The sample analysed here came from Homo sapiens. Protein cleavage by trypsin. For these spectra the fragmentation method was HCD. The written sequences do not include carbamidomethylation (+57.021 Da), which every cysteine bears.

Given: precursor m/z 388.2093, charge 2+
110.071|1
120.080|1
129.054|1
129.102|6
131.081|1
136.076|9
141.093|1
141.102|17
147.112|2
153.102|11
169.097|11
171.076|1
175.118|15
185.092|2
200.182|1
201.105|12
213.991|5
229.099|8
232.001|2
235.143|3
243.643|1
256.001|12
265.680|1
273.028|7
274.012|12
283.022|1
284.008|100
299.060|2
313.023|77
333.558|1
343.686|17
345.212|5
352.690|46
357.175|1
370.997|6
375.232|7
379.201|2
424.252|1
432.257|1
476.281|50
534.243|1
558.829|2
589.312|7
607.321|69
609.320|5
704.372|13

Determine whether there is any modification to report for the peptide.
Modifications to report: none.

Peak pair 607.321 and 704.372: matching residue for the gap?
The observed gap, 97.051, agrees with the residue mass of proline (P), 97.053.

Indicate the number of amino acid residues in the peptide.
7 residues long.

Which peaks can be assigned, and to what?
175.12 (y1), 375.23 (y3), 476.28 (y4), 607.32 (y5), 704.37 (y6), 352.69 (y6^2), 169.10 (b2), 589.31 (y5-18), 343.69 (y6-18^2), 141.10 (a2), 379.20 (p-18^2), 201.11 (int(PM-28)), 229.10 (int(PM))

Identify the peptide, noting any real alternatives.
{"APMTTVR": "secure, 99%"}

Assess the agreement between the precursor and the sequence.
Error in ppm: -2.3 (calculated m/z 388.2102).

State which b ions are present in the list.
b2.

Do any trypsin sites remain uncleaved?
No missed sites.

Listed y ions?
y1, y3, y4, y5 and y6.